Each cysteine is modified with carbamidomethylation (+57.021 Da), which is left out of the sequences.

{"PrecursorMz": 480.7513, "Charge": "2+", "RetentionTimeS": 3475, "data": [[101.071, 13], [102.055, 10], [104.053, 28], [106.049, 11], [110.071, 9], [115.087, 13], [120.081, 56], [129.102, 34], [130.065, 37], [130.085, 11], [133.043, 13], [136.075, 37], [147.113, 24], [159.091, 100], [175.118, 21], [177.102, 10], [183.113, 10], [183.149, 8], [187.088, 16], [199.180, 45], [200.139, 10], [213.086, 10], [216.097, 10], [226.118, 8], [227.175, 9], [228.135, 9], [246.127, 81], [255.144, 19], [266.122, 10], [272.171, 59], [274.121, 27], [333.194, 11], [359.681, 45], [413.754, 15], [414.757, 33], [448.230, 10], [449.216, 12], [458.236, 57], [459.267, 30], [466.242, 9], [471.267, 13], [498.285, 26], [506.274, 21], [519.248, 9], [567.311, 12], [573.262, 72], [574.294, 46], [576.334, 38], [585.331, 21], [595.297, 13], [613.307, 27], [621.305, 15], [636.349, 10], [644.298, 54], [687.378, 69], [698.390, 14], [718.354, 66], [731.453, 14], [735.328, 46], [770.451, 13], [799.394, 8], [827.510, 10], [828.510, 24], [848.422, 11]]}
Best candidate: CLIDGLNR (very high)
Modifications: only the fixed ones; Elemental formula: C39H69N13O13S; Bonds covered: 4 of 7; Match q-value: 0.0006; Neutral mass: 959.488 Da; Residues the ladder does not order: C1-L2, G5-N7
Fragment ions:
| m/z | ion |
|---|---|
| 175.118 | y1 |
| 459.267 | y4 |
| 574.294 | y5 |
| 687.378 | y6 |
| 274.121 | b2 |
| 133.043 | a1 |
| 246.127 | a2 |
Looks chimeric with: QHSLFWADGEPR [z=3] - b2 266.122, y2 272.171, y4 458.236, b4 466.242, y5 573.262, b5 613.307, y6 644.298

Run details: Proteolytic enzyme: trypsin. Acquisition details: instrument Orbitrap Exploris 480, fragmentation HCD.